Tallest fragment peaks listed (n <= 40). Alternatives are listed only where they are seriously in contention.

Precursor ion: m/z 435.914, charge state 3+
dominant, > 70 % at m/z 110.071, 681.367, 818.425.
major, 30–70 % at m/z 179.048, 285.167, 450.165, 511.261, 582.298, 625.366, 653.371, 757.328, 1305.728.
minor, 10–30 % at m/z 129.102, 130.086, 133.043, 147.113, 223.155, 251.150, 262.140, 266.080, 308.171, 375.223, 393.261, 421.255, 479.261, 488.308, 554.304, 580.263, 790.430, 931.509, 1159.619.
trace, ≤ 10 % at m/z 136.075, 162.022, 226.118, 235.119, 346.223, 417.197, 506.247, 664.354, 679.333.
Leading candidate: RQPEAVHLLDK [0.99]
PTMs: none | Bond coverage: 8 of 10 | Neutral mass: 1304.720 Da | Order not shown by the fragments: R1-Q2, P3-E4
Annotation: y1 147.113, y2 262.140, y3 375.223, y4 488.308, y5 625.366, b2 285.167, b4 511.261, b5 582.298, b6 681.367, b7 818.425, b8 931.509, b10 1159.619, y1-H2O 129.102, y1-NH3 130.086, a5 554.304, a6 653.371, a7 790.430, prec 1305.728, int HL-CO 223.155, int QP 226.118, int HL 251.150, int AVH 308.171, int AVHL 421.255, int HLLD 479.261, imm(H) 110.071

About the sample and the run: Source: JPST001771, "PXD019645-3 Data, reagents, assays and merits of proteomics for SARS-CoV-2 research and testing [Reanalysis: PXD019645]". Sample details: material: cells. The digestion used trypsin. The peptides were measured on Orbitrap Fusion Lumos.